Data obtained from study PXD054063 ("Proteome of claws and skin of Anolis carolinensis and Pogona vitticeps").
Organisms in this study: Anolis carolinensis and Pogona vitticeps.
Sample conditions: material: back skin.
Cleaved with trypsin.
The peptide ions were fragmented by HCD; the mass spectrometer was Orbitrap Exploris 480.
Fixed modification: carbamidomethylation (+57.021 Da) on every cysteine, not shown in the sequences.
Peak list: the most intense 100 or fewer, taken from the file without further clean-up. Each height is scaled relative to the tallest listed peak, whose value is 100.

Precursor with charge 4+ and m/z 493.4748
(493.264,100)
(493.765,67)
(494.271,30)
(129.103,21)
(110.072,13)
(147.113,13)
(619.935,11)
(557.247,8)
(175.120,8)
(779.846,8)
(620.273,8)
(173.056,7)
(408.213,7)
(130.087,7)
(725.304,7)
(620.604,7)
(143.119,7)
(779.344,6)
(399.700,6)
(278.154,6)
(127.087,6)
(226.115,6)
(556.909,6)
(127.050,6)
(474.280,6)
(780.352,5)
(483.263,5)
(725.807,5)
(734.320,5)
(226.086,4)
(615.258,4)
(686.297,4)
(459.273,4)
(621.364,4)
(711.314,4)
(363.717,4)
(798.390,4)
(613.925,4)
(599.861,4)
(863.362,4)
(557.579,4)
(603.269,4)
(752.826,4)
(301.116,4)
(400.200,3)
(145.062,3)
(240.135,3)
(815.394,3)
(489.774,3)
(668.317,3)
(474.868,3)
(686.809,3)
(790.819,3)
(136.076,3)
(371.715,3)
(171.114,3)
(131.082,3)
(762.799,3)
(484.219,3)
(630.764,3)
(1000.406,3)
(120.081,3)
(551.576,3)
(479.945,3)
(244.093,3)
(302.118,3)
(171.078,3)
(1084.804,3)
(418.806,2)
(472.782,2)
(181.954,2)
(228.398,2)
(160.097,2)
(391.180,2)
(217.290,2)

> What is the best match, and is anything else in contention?
IGDQWDKQHEMGHMMK
Probability correct: 99%
Close rivals: none

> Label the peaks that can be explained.
immonium H = 110.072, y1-H2O = 129.103, y1-NH3 = 130.087, a2 = 143.119, y1 = 147.113, b2 = 171.114, y2 = 278.154, internal-GDQ = 301.116, y5 = 603.269, y15+++ = 619.935, y15+++ M+1 = 620.273, y15+++ M+2 = 620.604, y11++ = 686.297, y6 = 734.320, y12++ = 779.344, y12++ M+1 = 779.846, y12++ M+2 = 780.352, y7 = 863.362, y8 = 1000.406

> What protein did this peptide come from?
Fibronectin (FN1, A0ABM5EKS6, Pogona vitticeps), residues 482 to 497.

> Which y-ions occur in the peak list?
y1, y2, y5, y6, y7, y8, y11, y12 and y15.